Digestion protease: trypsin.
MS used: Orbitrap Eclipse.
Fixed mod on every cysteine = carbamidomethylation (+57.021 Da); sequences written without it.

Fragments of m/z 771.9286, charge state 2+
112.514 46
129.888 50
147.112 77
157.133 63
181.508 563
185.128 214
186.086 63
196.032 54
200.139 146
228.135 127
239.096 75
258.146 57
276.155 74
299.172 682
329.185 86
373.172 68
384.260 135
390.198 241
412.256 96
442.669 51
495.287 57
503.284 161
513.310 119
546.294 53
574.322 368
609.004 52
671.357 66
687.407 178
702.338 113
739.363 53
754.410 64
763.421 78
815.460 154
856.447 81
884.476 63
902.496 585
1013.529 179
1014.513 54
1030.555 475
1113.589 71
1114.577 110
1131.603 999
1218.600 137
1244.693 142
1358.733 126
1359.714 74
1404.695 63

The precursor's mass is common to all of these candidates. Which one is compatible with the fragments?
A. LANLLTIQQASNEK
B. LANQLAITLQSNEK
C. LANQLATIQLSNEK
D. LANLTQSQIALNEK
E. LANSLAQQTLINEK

Answer: D

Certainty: 0.99
Annotation: {"147.112": "y1", "157.133": "a2", "185.128": "b2", "186.086": "internal-AN", "200.139": "internal-NL-CO", "228.135": "internal-NL", "258.146": "y2-H2O", "276.155": "y2", "299.172": "b3", "329.185": "internal-NLT", "373.172": "y3-NH3", "384.260": "a4", "390.198": "y3", "412.256": "b4", "495.287": "b5-H2O", "503.284": "y4", "513.310": "b5", "574.322": "y5", "671.357": "y12-NH3++", "687.407": "y6", "763.421": "parent-NH3++", "815.460": "y7", "856.447": "b8", "884.476": "y8-H2O", "902.496": "y8", "1013.529": "y9-NH3", "1030.555": "y9", "1113.589": "y10-H2O", "1114.577": "y10-NH3", "1131.603": "y10", "1244.693": "y11", "1358.733": "y12"}